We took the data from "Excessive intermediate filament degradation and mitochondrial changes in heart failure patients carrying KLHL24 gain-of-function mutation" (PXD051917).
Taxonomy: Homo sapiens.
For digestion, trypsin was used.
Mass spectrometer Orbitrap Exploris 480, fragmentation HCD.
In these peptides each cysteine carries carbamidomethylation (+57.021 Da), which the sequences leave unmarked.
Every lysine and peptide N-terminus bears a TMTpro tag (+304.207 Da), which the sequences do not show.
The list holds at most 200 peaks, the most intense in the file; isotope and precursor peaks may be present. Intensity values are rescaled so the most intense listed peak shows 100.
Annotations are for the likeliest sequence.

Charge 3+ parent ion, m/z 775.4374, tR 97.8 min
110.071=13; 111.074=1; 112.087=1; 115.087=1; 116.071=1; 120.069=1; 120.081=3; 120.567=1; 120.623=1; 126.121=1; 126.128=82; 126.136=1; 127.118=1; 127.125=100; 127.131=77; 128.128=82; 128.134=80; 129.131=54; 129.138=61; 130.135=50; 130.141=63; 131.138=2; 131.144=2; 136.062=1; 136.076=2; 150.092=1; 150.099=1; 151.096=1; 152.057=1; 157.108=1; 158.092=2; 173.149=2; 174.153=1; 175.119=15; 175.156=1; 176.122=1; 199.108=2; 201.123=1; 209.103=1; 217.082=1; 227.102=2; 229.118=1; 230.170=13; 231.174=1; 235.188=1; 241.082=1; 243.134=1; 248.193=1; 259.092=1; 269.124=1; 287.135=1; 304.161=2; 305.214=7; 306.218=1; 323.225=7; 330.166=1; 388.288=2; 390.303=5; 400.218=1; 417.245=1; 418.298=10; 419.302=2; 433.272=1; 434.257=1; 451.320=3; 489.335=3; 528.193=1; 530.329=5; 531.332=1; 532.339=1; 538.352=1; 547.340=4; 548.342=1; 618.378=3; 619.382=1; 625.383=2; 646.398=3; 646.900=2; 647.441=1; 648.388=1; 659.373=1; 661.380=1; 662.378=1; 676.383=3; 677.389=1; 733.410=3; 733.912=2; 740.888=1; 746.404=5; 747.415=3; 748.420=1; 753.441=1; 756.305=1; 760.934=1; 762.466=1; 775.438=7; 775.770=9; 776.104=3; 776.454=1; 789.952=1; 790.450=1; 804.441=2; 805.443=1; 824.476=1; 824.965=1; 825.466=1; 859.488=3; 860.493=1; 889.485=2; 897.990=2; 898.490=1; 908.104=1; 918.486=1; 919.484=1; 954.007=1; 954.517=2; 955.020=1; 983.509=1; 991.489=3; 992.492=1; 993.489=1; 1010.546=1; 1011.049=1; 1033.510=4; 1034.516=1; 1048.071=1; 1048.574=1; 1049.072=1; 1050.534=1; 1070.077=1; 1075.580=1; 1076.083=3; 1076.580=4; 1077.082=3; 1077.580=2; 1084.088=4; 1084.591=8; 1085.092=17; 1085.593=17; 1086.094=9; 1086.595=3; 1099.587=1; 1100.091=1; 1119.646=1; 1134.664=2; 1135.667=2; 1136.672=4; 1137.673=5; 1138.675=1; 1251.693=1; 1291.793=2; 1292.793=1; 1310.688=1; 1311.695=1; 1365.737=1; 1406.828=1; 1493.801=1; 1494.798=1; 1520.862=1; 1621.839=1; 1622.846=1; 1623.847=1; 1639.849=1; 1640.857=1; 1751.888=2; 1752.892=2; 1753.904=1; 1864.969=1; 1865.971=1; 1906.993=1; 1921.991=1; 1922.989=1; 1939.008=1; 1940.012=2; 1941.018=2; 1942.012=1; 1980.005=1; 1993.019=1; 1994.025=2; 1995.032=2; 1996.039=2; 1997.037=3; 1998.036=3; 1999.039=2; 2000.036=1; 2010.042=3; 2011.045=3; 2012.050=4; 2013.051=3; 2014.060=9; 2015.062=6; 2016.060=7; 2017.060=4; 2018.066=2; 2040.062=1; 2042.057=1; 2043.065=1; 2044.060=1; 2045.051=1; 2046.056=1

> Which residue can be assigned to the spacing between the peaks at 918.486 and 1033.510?
gap=115.024; residue=aspartate (D); residue mass=115.027

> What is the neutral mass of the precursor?
Evaluating 3 × (m/z − 1.00728) gives 2323.290 Da.

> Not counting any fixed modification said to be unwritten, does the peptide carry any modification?
None.

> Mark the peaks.
112.09 immonium R-NH3, 126.12 reporter, 126.13 reporter, 126.14 reporter, 127.12 reporter, 127.13 reporter, 127.13 reporter, 128.13 reporter, 128.13 reporter, 129.13 reporter, 129.14 reporter, 130.14 reporter, 130.14 reporter, 131.14 reporter, 131.14 reporter, 157.11 y1-H2O, 158.09 y1-NH3, 175.12 y1, 176.12 y1 13C, 287.14 y2-NH3, 304.16 y2, 305.21 whole tag, 306.22 whole tag 13C, 330.17 internal ISE, 390.30 a1, 400.22 y3-NH3, 417.25 y3, 418.30 b1, 419.30 b1 13C, 530.33 y4, 531.33 y4 13C, 532.34 y4 13C2, 547.34 b2, 548.34 b2 13C, 646.40 y8^2, 646.90 y8^2 13C, 648.39 a3, 659.37 y5, 662.38 internal NDK, 676.38 b3, 677.39 b3 13C, 733.41 b7^2, 733.91 b7^2 13C, 746.40 y6, 760.93 y10^2, 762.47 internal KISE, 775.44 prec^3, 775.77 prec^3 13C, 776.10 prec^3 13C2, 789.95 b8^2, 790.45 b8^2 13C, 804.44 b4, 805.44 b4 13C, 824.97 y11^2, 825.47 y11^2 13C, 859.49 y7, 860.49 y7 13C, 889.49 y12^2, 897.99 b10^2, 898.49 b10^2 13C, 918.49 b5, 919.48 b5 13C, 954.01 y13^2, 1033.51 b6, 1034.52 b6 13C, 1291.79 y8, 1292.79 y8 13C, 1406.83 y9, 1520.86 y10, 1906.99 y13

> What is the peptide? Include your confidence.
IEEQNDKISELIER (confidence 99%)

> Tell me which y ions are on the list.
y1, y2, y3, y4, y5, y6, y7, y8, y9, y10, y11, y12 and y13.

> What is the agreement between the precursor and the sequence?
m/z (calc) = 775.4366; error = +1.0 ppm.

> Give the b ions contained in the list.
b1, b2, b3, b4, b5, b6, b7, b8 and b10.

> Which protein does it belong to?
FK506-binding protein 15 (FKBP15, Q5T1M5), residues 588 to 601.